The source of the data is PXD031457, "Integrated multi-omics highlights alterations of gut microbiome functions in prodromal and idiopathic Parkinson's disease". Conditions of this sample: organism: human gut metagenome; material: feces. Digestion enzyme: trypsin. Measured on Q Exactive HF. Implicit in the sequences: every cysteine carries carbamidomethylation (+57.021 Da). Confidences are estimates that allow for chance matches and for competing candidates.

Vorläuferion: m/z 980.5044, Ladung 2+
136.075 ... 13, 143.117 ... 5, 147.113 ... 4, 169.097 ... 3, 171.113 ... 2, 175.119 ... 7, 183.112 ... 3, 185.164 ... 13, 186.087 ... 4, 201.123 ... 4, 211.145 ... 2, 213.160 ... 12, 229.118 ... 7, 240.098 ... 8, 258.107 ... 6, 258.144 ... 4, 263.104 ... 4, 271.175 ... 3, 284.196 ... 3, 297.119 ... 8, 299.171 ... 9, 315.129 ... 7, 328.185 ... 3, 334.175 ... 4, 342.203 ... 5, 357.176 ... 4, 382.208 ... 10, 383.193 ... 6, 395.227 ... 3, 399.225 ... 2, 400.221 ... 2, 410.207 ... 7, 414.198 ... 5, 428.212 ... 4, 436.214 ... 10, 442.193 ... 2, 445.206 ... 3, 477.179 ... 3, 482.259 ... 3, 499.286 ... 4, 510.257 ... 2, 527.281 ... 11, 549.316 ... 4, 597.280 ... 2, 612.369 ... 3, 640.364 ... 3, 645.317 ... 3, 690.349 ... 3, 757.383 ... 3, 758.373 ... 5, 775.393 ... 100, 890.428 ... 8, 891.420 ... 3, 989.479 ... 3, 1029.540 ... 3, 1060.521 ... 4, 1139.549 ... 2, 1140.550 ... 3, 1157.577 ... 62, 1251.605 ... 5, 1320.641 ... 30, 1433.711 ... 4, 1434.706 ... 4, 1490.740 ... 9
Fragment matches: y1+ +R at 175.119, y7+ at 775.393, y8+ +D at 890.428, y9+ +V at 989.479, y10+ +A at 1060.521, y11+ +P at 1157.577, y12+ +Y at 1320.641, y13+ +I at 1433.711, y14+ +G at 1490.740, b2+ +IV at 213.160, b3+ +E at 342.203, b5+ +QG at 527.281, b6+ +I at 640.364, y7-H2O+ at 757.383, y7-NH3+ at 758.373, y11-H2O+ at 1139.549, y11-NH3+ at 1140.550, b5-NH3+ at 510.257, a2+ at 185.164, a5+ at 499.286, a6+ at 612.369, internal-GI-CO at 143.117, internal-PA at 169.097, internal-GI at 171.113, internal-QG at 186.087, internal-VE-CO at 201.123, internal-PL at 211.145, internal-VE at 229.118, internal-EQ-H2O at 240.098, internal-EQ at 258.107, internal-EQG-H2O at 297.119, internal-QGI at 299.171, internal-EQG at 315.129, internal-GIY at 334.175, internal-VEQ at 357.176, internal-PAVD at 383.193, internal-VEQG at 414.198, internal-EQGI at 428.212, imm. Y at 136.075, y13+ iso1 at 1434.706
Candidate: IVEQGIYPAVDPLDSTSR - 0.99
PTMs: none
Monoisotopic mass: 1958.9949 Da
Precursor mass error: -0.3 ppm
Bonds covered: 11 of 17
Observed mass: 1958.994 Da
Specificity: one end was not made by the enzyme
Order not shown by the fragments: I1-V2, P12-S17